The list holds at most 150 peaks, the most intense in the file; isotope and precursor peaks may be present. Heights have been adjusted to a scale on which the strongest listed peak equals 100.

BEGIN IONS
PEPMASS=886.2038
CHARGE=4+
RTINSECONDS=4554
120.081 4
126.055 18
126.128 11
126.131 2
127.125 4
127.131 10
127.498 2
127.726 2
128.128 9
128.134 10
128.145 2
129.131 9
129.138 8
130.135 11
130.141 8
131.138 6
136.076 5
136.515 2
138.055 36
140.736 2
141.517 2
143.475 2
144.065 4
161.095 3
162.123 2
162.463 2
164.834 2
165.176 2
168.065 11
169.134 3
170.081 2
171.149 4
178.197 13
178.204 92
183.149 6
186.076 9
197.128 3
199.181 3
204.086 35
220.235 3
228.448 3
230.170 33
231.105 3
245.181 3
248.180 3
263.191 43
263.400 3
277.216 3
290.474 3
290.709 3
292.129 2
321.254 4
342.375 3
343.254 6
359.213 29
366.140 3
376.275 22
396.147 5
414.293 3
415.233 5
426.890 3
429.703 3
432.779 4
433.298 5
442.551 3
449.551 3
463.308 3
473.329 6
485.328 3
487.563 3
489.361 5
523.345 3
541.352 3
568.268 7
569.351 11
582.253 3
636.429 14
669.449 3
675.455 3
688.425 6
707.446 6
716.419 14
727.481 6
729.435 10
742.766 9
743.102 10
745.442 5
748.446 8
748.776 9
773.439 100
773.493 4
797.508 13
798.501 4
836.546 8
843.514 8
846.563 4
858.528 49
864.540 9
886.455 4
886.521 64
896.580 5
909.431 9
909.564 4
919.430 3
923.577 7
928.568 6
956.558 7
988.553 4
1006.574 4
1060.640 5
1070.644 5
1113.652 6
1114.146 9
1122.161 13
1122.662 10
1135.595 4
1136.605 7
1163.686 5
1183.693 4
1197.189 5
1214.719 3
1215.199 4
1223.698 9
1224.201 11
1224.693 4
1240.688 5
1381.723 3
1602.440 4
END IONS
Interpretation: (+229.16)-LSALDNLLN(+1298.48)HSSIFLK(+229.16)
Probability: 90%
Chemical formula: C147[13C]8H255N27[15N]2O63; Theoretical neutral mass: 3540.7851 Da; Precursor mass error: +0.3 ppm; Intensity explained: 34%; Protein's organism: Mus musculus; Measured neutral mass: 3540.786 Da; Order not shown by the fragments: S2-D5, N6-L7, L8-N9, S12-I13
Assigned peaks: 138.06: oxonium HexNAc fragment; 204.09: oxonium HexNAc; 230.17: intact tag; 376.28: y1; 636.43: y3; 1122.16: Y0^2+; 126.13: tag reporter; 168.07: oxonium HexNAc-2H2O; 1224.20: Y1^2+ isotope; 130.14: tag reporter; 127.13: tag reporter; 128.13: tag reporter; 729.44: b5; 1122.66: Y0^2+ isotope; 129.13: tag reporter; 128.13: tag reporter; 186.08: oxonium HexNAc-H2O; 1223.70: Y1^2+; 748.78: Y0^3+ isotope; 748.45: Y0^3+; 130.14: tag reporter; 129.14: tag reporter; 836.55: y5; 923.58: y6; 956.56: b7; 928.57: a7; 131.14: tag reporter; 473.33: a3; 343.25: b1; 489.36: y2; 1060.64: y7; 1224.69: Y1^2+ 2nd isotope; 127.13: tag reporter; 144.07: oxonium HexNAc fragment; 1183.69: b9; 120.08: F immonium; 245.18: y2^2+; 366.14: oxonium HexHexNAc; 126.13: tag reporter

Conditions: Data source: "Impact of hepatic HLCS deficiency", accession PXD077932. In terms of species, the sample is from Mus musculus. Liver lysed in 8 M urea/TEAB, digested with LysC and trypsin, TMT 10-plex labelled, basic pH reverse-phase fractionation into 24 fractions, each run 2 h on Easy nLC 1200 with Orbitrap Fusion Lumos, HCD MS2. Sample conditions: run type: fraction series; material: liver; genotype: Hlcs floxed; time: 24 h fasted; tmt mix: eGFP-injected control and iCre-injected Hlcs liver knockout; fraction: 24. Digestion enzyme: trypsin. Setup: Orbitrap Fusion Lumos, HCD.